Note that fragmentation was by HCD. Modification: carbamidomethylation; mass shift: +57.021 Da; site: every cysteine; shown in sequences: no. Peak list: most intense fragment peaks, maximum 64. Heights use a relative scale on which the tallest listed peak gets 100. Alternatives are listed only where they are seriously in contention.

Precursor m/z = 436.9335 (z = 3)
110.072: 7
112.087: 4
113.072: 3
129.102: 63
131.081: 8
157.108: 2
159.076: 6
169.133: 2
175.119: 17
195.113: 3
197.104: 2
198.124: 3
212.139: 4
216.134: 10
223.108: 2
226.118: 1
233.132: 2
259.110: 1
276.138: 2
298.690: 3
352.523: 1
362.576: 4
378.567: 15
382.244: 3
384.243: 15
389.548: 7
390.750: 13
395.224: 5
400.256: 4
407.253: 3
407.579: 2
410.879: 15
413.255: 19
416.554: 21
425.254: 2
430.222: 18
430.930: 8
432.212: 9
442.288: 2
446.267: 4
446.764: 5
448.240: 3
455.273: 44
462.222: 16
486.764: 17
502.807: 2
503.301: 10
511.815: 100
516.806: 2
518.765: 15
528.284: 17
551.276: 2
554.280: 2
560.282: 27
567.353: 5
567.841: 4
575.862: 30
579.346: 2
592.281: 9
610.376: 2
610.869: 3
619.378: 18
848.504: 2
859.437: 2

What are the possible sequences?
ASKIEALHKRR
Confidence: confident
Other contenders: nothing close

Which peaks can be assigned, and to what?
- Imm-H, 110.072
- Imm-R-NH3, 112.087
- a2+, 131.081
- y1-H2O+, 157.108
- b2+, 159.076
- y1+, 175.119
- internal SK-H2O, 198.124
- internal SK, 216.134
- y4++, 298.690
- b4-H2O+, 382.244
- y9+++, 384.243
- y6++, 390.750
- b4+, 400.256
- y10+++, 413.255
- p-H2O+++, 430.930
- y3-NH3+, 442.288
- y7-H2O++, 446.267
- y7++, 455.273
- y8-H2O++, 502.807
- y8-NH3++, 503.301
- y8++, 511.815
- y9-NH3++, 567.353
- b10++, 567.841
- y9++, 575.862
- y4-NH3+, 579.346
- y10-H2O++, 610.376
- y10-NH3++, 610.869
- y10++, 619.378